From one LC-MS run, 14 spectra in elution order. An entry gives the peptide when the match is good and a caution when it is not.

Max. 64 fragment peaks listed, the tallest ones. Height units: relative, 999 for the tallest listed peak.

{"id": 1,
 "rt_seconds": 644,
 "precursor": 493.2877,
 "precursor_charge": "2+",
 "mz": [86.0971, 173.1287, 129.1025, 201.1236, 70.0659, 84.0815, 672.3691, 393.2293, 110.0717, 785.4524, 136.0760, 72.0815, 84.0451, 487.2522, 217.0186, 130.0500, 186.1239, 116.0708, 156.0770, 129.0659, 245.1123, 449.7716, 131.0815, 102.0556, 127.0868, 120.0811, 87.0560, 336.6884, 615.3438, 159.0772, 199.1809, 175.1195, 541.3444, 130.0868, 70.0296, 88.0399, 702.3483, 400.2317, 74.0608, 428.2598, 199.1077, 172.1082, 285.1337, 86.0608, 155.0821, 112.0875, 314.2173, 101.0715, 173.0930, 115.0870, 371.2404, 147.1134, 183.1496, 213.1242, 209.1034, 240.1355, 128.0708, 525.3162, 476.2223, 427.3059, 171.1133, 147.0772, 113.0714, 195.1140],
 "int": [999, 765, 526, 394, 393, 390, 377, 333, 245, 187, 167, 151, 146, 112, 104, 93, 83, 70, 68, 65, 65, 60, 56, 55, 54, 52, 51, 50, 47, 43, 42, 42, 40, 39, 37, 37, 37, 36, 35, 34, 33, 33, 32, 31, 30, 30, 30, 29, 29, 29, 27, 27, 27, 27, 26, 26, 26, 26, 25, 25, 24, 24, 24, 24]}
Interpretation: SLIGKKGGPE
Certainty: 0.98
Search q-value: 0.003 | Precursor neutral mass: 984.561 Da
Labelled peaks:
| m/z | ion |
|---|---|
| 70.07 | imm P |
| 84.05 | imm E-H2O |
| 84.08 | imm K-NH3 |
| 86.10 | imm L/I |
| 102.06 | imm E |
| 127.09 | int GP-CO |
| 130.05 | y(1)-H2O |
| 155.08 | int GP |
| 171.11 | int IG |
| 173.13 | a(2) |
| 186.12 | int GK |
| 201.12 | b(2) |
| 245.11 | y(2) |
| 314.22 | b(6)(2+) |
| 336.69 | y(7)(2+) |
| 371.24 | int GKKG |
| 393.23 | y(8)(2+) |
| 427.31 | int IGKK |
| 449.77 | y(9)(2+) |
| 487.25 | y(5) |
| 615.34 | y(6) |
| 672.37 | y(7) |
| 785.45 | y(8) |

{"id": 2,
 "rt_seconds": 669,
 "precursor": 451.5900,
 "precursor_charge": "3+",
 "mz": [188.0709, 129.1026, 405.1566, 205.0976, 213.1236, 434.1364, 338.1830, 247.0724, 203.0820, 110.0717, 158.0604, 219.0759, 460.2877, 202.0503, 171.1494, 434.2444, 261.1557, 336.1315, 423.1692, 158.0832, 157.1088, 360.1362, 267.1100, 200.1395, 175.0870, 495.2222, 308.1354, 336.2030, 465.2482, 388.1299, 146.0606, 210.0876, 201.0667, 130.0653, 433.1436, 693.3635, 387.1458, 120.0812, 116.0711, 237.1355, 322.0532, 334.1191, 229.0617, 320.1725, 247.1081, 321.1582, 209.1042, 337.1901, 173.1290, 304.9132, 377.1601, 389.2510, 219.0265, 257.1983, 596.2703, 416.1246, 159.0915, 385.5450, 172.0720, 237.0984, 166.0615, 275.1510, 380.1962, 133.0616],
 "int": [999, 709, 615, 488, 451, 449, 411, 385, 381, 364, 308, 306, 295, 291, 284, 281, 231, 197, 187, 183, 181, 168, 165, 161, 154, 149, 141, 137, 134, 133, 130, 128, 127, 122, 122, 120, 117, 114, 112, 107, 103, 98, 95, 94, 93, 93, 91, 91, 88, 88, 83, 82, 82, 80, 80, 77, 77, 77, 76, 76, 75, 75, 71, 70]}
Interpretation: VVHEIDTVAKKN
Certainty: 0.98
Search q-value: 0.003 | Precursor neutral mass: 1351.748 Da
Labelled peaks:
| m/z | ion |
|---|---|
| 110.07 | imm H |
| 133.06 | y(1) |
| 171.15 | a(2) |
| 261.16 | y(2) |
| 336.20 | b(3) |
| 385.55 | y(10)(3+) |
| 389.25 | y(3) |
| 460.29 | y(4) |
| 465.25 | b(4) |
| 693.36 | b(6) |

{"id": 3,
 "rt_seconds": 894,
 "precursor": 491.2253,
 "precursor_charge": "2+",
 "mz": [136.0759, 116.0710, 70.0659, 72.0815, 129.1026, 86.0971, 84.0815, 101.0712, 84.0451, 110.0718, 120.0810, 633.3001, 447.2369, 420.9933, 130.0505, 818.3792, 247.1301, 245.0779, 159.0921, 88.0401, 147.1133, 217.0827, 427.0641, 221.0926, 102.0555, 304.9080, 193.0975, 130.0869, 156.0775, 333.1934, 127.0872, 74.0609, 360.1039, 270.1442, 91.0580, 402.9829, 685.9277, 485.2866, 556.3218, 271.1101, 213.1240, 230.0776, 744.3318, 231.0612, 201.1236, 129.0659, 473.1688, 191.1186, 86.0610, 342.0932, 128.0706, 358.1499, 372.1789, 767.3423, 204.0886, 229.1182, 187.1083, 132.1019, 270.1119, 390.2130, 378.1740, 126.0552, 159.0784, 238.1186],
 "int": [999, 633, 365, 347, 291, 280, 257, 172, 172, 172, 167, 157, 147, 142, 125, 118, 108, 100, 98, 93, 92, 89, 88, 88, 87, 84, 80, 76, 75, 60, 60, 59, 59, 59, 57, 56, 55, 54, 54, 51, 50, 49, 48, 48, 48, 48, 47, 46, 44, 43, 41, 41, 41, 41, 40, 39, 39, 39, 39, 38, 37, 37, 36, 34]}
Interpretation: YGQGEGGWK
Certainty: 0.99
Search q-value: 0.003 | Precursor neutral mass: 980.436 Da
Labelled peaks:
| m/z | ion |
|---|---|
| 84.05 | imm E-H2O |
| 84.08 | imm K-NH3 |
| 101.07 | imm Q |
| 102.06 | imm E |
| 129.10 | y(1)-H2O |
| 130.09 | y(1)-NH3 |
| 136.08 | imm Y |
| 147.11 | y(1) |
| 159.09 | imm W |
| 193.10 | a(2) |
| 221.09 | b(2) |
| 333.19 | y(2) |
| 372.18 | y(7)-H2O(2+) |
| 390.21 | y(3) |
| 447.24 | y(4) |
| 633.30 | y(6) |
| 744.33 | y(7)-NH3 |
| 818.38 | y(8) |

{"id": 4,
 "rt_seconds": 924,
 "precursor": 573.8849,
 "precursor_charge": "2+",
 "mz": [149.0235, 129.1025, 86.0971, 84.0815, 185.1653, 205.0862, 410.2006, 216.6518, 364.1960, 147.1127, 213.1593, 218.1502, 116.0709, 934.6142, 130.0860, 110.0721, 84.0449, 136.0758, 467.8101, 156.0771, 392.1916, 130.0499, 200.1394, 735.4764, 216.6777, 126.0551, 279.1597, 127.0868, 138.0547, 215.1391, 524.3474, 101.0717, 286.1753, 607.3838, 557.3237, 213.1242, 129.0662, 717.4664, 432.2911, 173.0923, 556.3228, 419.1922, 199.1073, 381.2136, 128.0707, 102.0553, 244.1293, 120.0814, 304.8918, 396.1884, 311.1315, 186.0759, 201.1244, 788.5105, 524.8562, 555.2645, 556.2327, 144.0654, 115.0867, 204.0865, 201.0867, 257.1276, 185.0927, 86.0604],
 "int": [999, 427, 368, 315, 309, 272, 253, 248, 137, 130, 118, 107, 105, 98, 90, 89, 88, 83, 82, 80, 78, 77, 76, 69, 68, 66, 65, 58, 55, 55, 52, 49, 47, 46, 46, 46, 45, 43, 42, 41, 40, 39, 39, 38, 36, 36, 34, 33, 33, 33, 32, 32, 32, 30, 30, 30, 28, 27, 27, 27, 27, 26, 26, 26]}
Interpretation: VIAKKIIYAK
Certainty: 0.50
Not ruled out: VIAKKILYAK (prob. 0.50)
The I/L forms fit the peaks equally well.
Precursor neutral mass: 1145.755 Da
Labelled peaks (first sequence):
| m/z | ion |
|---|---|
| 84.08 | imm K-NH3 |
| 86.10 | imm L/I |
| 129.10 | y(1)-H2O |
| 130.09 | y(1)-NH3 |
| 136.08 | imm Y |
| 147.11 | y(1) |
| 185.17 | a(2) |
| 200.14 | y(2)-H2O |
| 201.12 | y(2)-NH3 |
| 213.16 | b(2) |
| 218.15 | y(2) |
| 381.21 | y(3) |
| 432.29 | y(7)(2+) |
| 467.81 | y(8)(2+) |
| 524.35 | y(9)(2+) |
| 607.38 | y(5) |
| 735.48 | y(6) |
| 934.61 | y(8) |

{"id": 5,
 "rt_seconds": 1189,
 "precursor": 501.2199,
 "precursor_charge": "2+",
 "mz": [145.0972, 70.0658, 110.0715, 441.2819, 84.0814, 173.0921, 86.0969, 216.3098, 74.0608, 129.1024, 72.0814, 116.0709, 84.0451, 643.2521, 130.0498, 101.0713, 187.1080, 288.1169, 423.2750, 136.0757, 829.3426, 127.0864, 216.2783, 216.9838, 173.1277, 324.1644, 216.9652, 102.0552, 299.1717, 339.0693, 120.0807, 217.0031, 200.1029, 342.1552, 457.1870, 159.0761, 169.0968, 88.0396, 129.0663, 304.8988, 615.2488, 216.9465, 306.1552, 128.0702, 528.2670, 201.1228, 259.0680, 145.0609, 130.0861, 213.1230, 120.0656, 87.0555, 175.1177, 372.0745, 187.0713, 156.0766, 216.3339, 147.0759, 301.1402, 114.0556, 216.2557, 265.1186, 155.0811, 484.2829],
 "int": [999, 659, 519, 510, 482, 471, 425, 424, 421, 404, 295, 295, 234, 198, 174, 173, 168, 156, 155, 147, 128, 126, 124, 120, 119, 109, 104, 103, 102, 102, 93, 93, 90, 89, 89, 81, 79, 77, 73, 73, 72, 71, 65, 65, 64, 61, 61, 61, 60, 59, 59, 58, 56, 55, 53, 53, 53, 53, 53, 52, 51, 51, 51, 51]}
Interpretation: TADADGFHPA
Certainty: 0.80
Precursor neutral mass: 1000.425 Da
Labelled peaks:
| m/z | ion |
|---|---|
| 70.07 | imm P |
| 74.06 | a(1) |
| 88.04 | imm D |
| 110.07 | imm H |
| 120.08 | imm F |
| 145.10 | a(2) |
| 155.08 | b(2)-H2O |
| 169.10 | y(2)-H2O |
| 173.09 | b(2) |
| 187.11 | y(2) |
| 288.12 | b(3) |
| 306.16 | y(3)-H2O |
| 324.16 | y(3) |
| 342.16 | int GFH |
| 528.27 | y(5) |
| 829.34 | y(8) |

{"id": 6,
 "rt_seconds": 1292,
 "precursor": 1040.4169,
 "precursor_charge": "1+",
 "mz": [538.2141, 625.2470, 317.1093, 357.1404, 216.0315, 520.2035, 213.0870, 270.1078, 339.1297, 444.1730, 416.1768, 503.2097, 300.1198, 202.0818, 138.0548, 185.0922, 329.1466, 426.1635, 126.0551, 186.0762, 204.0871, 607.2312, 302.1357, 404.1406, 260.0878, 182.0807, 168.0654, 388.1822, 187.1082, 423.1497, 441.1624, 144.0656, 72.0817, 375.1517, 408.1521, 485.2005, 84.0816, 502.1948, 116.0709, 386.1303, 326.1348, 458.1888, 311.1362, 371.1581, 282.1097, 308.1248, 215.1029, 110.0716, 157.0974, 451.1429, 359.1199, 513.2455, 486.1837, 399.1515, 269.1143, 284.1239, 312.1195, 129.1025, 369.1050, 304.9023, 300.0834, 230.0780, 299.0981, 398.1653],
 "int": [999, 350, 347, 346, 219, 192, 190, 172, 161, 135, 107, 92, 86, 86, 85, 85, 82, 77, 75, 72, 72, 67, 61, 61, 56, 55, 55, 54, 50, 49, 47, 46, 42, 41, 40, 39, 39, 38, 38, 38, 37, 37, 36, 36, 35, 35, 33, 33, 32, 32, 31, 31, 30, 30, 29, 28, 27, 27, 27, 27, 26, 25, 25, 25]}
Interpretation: SNDVSPDGSY
Certainty: 0.99
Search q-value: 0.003 | Precursor neutral mass: 1039.410 Da
Labelled peaks:
| m/z | ion |
|---|---|
| 72.08 | imm V |
| 157.10 | int SP-CO |
| 182.08 | y(1) |
| 185.09 | int SP |
| 187.11 | int VS |
| 202.08 | b(2) |
| 213.09 | int PD |
| 215.10 | int DV |
| 230.08 | int ND |
| 260.09 | int DGS |
| 269.11 | y(2) |
| 270.11 | int PDG |
| 282.11 | int SPD-H2O |
| 284.12 | int DVS-H2O |
| 300.12 | int SPD |
| 302.14 | int DVS |
| 308.12 | y(3)-H2O |
| 317.11 | b(3) |
| 326.13 | y(3) |
| 329.15 | int NDV |
| 357.14 | int SPDG |
| 388.18 | a(4) |
| 416.18 | b(4) |
| 423.15 | y(4)-H2O |
| 441.16 | y(4) |
| 485.20 | b(5)-H2O |
| 486.18 | b(5)-NH3 |
| 503.21 | b(5) |
| 520.20 | y(5)-H2O |
| 538.21 | y(5) |
| 607.23 | y(6)-H2O |
| 625.25 | y(6) |

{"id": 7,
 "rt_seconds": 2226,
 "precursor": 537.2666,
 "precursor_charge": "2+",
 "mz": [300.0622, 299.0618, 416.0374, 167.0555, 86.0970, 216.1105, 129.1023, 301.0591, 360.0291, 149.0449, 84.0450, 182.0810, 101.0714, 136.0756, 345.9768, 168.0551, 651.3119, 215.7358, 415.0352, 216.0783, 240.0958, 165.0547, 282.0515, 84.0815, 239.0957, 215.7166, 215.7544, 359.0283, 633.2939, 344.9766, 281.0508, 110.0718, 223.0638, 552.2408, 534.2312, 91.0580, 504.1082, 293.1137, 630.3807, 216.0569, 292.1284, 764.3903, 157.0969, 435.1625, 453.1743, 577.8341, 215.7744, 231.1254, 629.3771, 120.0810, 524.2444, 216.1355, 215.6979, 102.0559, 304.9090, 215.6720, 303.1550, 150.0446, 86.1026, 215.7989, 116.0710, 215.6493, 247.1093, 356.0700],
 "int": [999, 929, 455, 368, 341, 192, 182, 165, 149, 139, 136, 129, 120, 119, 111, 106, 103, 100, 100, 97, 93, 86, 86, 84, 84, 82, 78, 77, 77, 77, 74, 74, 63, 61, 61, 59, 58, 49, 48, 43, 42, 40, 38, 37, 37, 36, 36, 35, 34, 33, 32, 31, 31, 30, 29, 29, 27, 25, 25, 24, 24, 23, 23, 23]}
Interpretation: EGEHVVLQY
Certainty: 0.95
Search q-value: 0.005 | Precursor neutral mass: 1072.519 Da
Labelled peaks:
| m/z | ion |
|---|---|
| 84.05 | imm E-H2O |
| 86.10 | imm L/I |
| 101.07 | imm Q |
| 102.06 | a(1) |
| 110.07 | imm H |
| 136.08 | imm Y |
| 182.08 | y(1) |
| 292.13 | y(2)-H2O |
| 293.11 | y(2)-NH3 |
| 435.16 | b(4)-H2O |
| 453.17 | b(4) |
| 524.24 | a(5) |
| 534.23 | b(5)-H2O |
| 552.24 | b(5) |
| 633.29 | b(6)-H2O |
| 651.31 | b(6) |
| 764.39 | b(7) |

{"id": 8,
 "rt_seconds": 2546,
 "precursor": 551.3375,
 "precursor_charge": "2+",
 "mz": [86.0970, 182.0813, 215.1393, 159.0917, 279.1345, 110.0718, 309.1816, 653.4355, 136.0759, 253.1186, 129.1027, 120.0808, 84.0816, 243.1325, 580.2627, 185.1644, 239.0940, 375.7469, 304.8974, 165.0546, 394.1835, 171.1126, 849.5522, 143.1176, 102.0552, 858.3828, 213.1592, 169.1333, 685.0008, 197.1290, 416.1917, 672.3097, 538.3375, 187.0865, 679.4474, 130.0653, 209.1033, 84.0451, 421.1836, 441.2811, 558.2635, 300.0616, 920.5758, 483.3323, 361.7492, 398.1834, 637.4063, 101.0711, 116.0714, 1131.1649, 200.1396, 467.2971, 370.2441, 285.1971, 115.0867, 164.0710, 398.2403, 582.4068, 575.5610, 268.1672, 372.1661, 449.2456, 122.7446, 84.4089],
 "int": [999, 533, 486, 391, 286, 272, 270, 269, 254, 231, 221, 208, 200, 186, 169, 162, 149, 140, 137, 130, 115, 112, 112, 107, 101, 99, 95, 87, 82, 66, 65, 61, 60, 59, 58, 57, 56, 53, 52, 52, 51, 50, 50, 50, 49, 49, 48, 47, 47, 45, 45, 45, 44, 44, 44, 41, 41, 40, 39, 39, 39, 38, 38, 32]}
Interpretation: LVAKAVAPVAY
Certainty: 0.95
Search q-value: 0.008 | Precursor neutral mass: 1100.660 Da
Labelled peaks:
| m/z | ion |
|---|---|
| 84.08 | imm K-NH3 |
| 86.10 | imm L/I |
| 136.08 | imm Y |
| 164.07 | y(1)-H2O |
| 182.08 | y(1) |
| 185.16 | a(2) |
| 213.16 | b(2) |
| 253.12 | y(2) |
| 268.17 | int VAP |
| 370.24 | int VAKA |
| 375.75 | b(8)(2+) |
| 449.25 | y(4) |
| 483.33 | b(5) |
| 582.41 | b(6) |
| 653.44 | b(7) |
| 849.55 | b(9) |
| 920.58 | b(10) |

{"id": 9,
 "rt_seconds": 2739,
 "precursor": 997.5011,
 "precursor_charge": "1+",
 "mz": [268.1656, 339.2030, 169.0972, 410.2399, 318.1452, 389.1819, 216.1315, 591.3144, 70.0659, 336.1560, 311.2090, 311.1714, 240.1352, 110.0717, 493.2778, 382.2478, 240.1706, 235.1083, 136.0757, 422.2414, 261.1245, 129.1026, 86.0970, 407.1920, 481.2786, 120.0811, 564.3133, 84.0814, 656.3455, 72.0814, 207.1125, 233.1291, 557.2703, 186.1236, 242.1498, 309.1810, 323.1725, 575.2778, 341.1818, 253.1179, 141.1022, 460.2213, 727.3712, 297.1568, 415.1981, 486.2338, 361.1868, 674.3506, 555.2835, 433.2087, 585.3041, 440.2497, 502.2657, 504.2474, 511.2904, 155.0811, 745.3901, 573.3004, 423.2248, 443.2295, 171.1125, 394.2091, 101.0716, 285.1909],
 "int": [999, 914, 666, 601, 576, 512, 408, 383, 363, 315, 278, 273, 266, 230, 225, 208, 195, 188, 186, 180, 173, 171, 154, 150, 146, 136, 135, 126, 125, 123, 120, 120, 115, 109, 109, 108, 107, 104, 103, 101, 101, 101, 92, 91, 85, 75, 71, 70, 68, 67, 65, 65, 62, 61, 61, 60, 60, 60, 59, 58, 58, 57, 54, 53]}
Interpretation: AYTAPAVAAY
Certainty: 0.90
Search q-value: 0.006 | Precursor neutral mass: 996.494 Da
Labelled peaks:
| m/z | ion |
|---|---|
| 70.07 | imm P |
| 72.08 | imm V |
| 136.08 | imm Y |
| 207.11 | a(2) |
| 235.11 | b(2) |
| 240.14 | int APA |
| 242.15 | int AVA |
| 253.12 | y(2) |
| 268.17 | int PAV |
| 336.16 | b(3) |
| 339.20 | int APAV |
| 341.18 | int TAPA |
| 407.19 | b(4) |
| 410.24 | int PAVAA |
| 423.22 | y(4) |
| 433.21 | int YTAP |
| 486.23 | b(5)-H2O |
| 504.25 | b(5) |
| 557.27 | b(6)-H2O |
| 575.28 | b(6) |
| 591.31 | y(6) |
| 656.35 | b(7)-H2O |
| 674.35 | b(7) |
| 727.37 | b(8)-H2O |
| 745.39 | b(8) |

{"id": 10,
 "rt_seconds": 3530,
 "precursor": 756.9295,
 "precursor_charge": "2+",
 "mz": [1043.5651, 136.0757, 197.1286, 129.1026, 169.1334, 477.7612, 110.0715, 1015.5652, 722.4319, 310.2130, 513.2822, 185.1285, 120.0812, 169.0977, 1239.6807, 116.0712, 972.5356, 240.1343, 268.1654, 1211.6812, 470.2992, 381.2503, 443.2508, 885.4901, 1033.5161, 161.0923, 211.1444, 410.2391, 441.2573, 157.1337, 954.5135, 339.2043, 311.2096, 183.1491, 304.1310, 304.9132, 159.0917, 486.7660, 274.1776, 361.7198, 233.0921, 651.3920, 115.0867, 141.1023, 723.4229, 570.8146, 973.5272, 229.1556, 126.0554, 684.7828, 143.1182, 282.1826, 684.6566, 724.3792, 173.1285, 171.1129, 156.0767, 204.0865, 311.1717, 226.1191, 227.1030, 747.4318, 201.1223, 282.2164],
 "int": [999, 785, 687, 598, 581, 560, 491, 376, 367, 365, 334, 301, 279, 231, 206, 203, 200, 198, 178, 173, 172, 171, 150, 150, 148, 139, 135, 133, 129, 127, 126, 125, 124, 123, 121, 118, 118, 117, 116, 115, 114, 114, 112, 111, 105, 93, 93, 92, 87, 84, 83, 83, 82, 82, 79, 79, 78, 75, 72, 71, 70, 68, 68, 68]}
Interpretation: AARAAPLAYSAPVLAA
Certainty: 0.98
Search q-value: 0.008 | Precursor neutral mass: 1511.844 Da
Labelled peaks:
| m/z | ion |
|---|---|
| 115.09 | a(2) |
| 136.08 | imm Y |
| 161.09 | y(2) |
| 240.13 | int AAP |
| 268.17 | int APV |
| 274.18 | y(3) |
| 282.18 | int APL |
| 310.21 | int PVL |
| 361.72 | b(8)(2+) |
| 381.25 | int APVL |
| 441.26 | b(5) |
| 443.25 | b(9)(2+) |
| 470.30 | y(5) |
| 477.76 | b(10)-H2O(2+) |
| 486.77 | b(10)(2+) |
| 513.28 | b(11)-H2O(2+) |
| 570.81 | b(12)(2+) |
| 651.39 | b(7) |
| 722.43 | b(8) |
| 885.49 | b(9) |
| 954.51 | b(10)-H2O |
| 972.54 | b(10) |
| 1015.57 | a(11) |
| 1043.57 | b(11) |
| 1239.68 | b(13) |

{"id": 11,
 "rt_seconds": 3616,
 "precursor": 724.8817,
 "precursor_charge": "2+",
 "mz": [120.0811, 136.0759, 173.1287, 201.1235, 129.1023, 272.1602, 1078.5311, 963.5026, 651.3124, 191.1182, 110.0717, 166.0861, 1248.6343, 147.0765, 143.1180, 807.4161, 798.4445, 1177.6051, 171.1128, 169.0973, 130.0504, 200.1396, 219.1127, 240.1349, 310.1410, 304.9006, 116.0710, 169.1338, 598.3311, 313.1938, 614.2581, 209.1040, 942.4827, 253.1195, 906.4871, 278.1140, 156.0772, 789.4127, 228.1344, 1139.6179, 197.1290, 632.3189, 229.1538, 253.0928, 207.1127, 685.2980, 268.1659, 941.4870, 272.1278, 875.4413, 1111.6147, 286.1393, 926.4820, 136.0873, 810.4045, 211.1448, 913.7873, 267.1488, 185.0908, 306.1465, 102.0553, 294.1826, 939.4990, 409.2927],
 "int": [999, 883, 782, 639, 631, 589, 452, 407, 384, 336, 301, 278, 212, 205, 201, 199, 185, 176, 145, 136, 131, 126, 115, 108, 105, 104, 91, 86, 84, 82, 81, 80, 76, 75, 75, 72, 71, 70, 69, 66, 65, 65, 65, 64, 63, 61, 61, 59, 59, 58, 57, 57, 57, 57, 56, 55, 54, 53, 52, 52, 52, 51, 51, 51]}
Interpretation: SIAVDGVRPPFYQ
Certainty: 0.99
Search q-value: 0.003 | Precursor neutral mass: 1447.749 Da
Labelled peaks:
| m/z | ion |
|---|---|
| 120.08 | imm F |
| 130.05 | y(1)-NH3 |
| 136.08 | imm Y |
| 143.12 | int AV-CO |
| 147.08 | y(1) |
| 171.11 | int AV |
| 173.13 | a(2) |
| 201.12 | b(2) |
| 272.16 | b(3) |
| 286.14 | int AVD |
| 310.14 | y(2) |
| 651.31 | y(5) |
| 798.44 | b(8) |
| 807.42 | y(6) |
| 906.49 | y(7) |
| 963.50 | y(8) |
| 1078.53 | y(9) |
| 1139.62 | b(11) |
| 1177.61 | y(10) |
| 1248.63 | y(11) |

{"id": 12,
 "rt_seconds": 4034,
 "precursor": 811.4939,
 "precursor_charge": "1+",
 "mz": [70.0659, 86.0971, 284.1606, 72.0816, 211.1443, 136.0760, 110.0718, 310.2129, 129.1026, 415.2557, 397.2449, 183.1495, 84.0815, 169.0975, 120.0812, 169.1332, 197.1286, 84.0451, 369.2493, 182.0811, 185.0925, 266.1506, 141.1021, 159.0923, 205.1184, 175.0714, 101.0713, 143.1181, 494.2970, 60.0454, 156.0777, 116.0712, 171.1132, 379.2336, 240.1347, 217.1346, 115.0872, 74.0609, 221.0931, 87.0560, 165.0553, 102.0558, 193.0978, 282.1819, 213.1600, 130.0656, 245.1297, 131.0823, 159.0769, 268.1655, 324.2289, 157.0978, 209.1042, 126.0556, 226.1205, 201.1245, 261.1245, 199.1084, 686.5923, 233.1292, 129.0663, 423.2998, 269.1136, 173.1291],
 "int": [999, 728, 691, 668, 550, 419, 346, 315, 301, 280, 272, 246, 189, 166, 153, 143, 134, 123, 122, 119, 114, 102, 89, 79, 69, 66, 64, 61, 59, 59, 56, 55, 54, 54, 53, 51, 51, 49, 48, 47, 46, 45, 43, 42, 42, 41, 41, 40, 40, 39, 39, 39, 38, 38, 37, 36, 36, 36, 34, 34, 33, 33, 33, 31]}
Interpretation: SPVLPLVS
Certainty: 0.85
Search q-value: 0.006 | Precursor neutral mass: 810.487 Da
Labelled peaks:
| m/z | ion |
|---|---|
| 60.05 | a(1) |
| 70.07 | imm P |
| 72.08 | imm V |
| 86.10 | imm L/I |
| 157.10 | a(2) |
| 169.13 | int PV-CO |
| 183.15 | int LP-CO |
| 185.09 | b(2) |
| 197.13 | int PV |
| 205.12 | y(2) |
| 211.14 | int LP |
| 213.16 | int VL |
| 284.16 | b(3) |
| 310.21 | int PVL |
| 324.23 | int LPL |
| 369.25 | a(4) |
| 379.23 | b(4)-H2O |
| 397.24 | b(4) |
| 415.26 | y(4) |
| 423.30 | int VLPL |
| 494.30 | b(5) |

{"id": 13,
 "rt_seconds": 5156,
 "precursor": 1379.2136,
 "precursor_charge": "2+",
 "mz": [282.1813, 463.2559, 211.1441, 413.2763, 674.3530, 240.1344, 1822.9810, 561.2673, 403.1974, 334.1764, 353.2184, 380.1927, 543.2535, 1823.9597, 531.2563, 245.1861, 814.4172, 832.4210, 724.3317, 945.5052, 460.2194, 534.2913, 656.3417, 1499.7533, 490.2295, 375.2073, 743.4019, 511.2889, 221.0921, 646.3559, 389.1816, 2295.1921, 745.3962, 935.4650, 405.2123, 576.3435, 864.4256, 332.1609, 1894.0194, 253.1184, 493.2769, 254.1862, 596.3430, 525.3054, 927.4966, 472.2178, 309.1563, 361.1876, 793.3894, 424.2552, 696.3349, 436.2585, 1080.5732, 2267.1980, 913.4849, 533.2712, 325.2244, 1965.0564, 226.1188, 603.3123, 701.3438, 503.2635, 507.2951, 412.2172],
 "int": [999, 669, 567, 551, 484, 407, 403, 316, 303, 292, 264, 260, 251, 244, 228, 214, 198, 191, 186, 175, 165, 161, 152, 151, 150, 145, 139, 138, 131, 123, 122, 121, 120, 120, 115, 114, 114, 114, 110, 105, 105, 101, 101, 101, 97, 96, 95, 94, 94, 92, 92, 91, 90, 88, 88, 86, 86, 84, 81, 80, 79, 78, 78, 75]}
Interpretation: not identified
Precursor neutral mass: 2756.413 Da

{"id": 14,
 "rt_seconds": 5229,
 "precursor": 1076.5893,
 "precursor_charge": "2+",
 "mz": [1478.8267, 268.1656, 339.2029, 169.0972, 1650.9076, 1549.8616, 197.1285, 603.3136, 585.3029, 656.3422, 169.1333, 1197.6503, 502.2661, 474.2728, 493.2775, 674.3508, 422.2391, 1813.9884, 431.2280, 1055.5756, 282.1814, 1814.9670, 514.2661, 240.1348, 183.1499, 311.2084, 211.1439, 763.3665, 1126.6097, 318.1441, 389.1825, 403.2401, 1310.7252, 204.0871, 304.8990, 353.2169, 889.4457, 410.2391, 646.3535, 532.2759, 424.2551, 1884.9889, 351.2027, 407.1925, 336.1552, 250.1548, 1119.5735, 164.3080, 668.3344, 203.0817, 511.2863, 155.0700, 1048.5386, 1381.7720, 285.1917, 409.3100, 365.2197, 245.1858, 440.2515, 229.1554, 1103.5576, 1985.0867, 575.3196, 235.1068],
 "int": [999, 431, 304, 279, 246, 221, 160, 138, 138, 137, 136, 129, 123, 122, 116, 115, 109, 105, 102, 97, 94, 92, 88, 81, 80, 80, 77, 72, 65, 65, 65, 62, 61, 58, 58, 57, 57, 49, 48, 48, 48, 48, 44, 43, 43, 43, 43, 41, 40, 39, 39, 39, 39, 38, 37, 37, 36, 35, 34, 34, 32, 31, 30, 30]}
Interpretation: GPLAYTAAFLDPKVVGKYEI
Certainty: 0.60
Not ruled out: GPLAYATAFLDPKVVGKYEI (prob. 0.10)
The peaks leave doubt about the order of one residue pair.
Precursor neutral mass: 2151.164 Da
Labelled peaks (first sequence):
| m/z | ion |
|---|---|
| 183.15 | int PL-CO |
| 211.14 | int PL |
| 235.11 | int AY |
| 250.15 | b(3)-H2O |
| 268.17 | b(3) |
| 282.18 | int PLA |
| 285.19 | int VGK |
| 311.21 | a(4) |
| 318.14 | int AYT-H2O |
| 336.16 | int AYT |
| 339.20 | b(4) |
| 407.19 | int AYTA |
| 440.25 | int DPKV |
| 474.27 | a(5) |
| 502.27 | b(5) |
| 575.32 | a(6) |
| 585.30 | b(6)-H2O |
| 603.31 | b(6) |
| 646.35 | a(7) |
| 656.34 | b(7)-H2O |
| 674.35 | b(7) |
| 1478.83 | y(13) |
| 1549.86 | y(14) |
| 1650.91 | y(15) |
| 1813.99 | y(16) |

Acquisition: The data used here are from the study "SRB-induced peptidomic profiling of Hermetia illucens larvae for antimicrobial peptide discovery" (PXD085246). The sample material stems from Hermetia illucens. Conditions of this sample: material: whole larvae; time: fifth-instar larvae, 24 h after challenge; treatment: untreated control; extract: 8 M urea lysate, ultrafiltration filtrate (peptides). Protease digestion: not performed. Data were collected with HCD fragmentation on Q Exactive HF-X.